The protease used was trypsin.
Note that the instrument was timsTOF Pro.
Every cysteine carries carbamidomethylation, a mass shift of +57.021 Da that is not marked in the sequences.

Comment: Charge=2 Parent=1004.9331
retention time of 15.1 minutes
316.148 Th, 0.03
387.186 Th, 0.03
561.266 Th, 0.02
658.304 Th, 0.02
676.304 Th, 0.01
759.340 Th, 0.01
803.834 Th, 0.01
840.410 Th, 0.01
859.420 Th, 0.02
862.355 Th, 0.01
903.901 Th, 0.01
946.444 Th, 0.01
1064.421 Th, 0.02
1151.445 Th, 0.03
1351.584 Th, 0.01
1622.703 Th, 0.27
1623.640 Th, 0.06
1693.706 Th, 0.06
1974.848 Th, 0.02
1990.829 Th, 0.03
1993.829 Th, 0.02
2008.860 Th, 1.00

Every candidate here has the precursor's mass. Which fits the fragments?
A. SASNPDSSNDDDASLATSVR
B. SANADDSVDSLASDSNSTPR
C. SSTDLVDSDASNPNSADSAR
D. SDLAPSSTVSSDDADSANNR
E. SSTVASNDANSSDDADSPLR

Option D, SDLAPSSTVSSDDADSANNR. Match counts for b and y ions: 0 for A, 0 for B, 0 for C, 13 for D and 0 for E.

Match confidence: 99%
Fragment assignments: b3 at 316.148 | b4 at 387.186 | y5 at 561.266 | b7 at 658.304 | y6 at 676.304 | b8 at 759.340 | b9-18 at 840.410 | y8 at 862.355 | y18(2+) at 903.901 | y10 at 1064.421 | y11 at 1151.445 | y13 at 1351.584 | y16 at 1622.703 | y17 at 1693.706 | parent at 2008.860